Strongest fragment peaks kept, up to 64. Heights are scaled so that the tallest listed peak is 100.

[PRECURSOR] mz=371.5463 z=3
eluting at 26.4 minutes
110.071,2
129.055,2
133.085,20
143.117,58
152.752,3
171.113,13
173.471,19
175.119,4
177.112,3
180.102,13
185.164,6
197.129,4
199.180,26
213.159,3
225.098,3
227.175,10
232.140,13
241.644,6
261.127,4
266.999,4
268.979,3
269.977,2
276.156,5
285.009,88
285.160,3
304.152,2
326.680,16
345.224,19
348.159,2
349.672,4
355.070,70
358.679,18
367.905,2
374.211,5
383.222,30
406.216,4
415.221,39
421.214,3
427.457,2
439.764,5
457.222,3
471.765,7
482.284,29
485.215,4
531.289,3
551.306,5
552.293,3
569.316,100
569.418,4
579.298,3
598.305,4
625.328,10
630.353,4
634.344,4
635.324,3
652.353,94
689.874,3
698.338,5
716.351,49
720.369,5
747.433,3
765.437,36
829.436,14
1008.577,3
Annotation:
mz,ion
175.119,y1 +R
232.140,y2 +G
345.224,y3 +L
482.284,y4 +H
241.644,y4++
569.316,y5 +S
285.160,y5++
716.351,y6 +M(ox)
358.679,y6++
829.436,y7 +L
415.221,y7++
471.765,y8++ +I
171.113,b2 +AV
551.306,y5-H2O
552.293,y5-NH3
276.156,y5-H2O++
652.353,y6-CH4SO
698.338,y6-H2O
326.680,y6-CH4SO++
349.672,y6-H2O++
765.437,y7-CH4SO
383.222,y7-CH4SO++
406.216,y7-H2O++
439.764,y8-CH4SO++
143.117,a2
185.164,int. VI-CO
199.180,int. IL-CO
213.159,int. VI
225.098,int. SH
227.175,int. IL
261.127,int. LM(ox)
348.159,int. LM(ox)S
374.211,int. ILM(ox)
485.215,int. LM(ox)SH
110.071,Imm-H
Possible peptides:
1. AVILM(ox)SHLGR: confident, 99%
Modified residues: oxidation on M5
Elemental formula: C48H85N15O13S
Calculated mass: 1111.6172 Da
Intensity explained: 69%
Cleavages seen: 8 of 9
Source protein: Phosphoglycerate kinase (pgk1, B6K4U7)
Organism: Schizosaccharomyces japonicus
Measured neutral mass: 1111.617 Da

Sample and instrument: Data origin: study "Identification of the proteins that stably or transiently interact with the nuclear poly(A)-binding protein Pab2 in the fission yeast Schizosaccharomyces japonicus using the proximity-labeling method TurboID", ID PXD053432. Material from Schizosaccharomyces japonicus was analysed. The sample: material: vegetative cells; genotype: parental strain (untagged); treatment: no bait (parental control); extract: streptavidin enrichment of biotinylated proteins. Cleaved with trypsin. Acquisition: HCD on Orbitrap Fusion.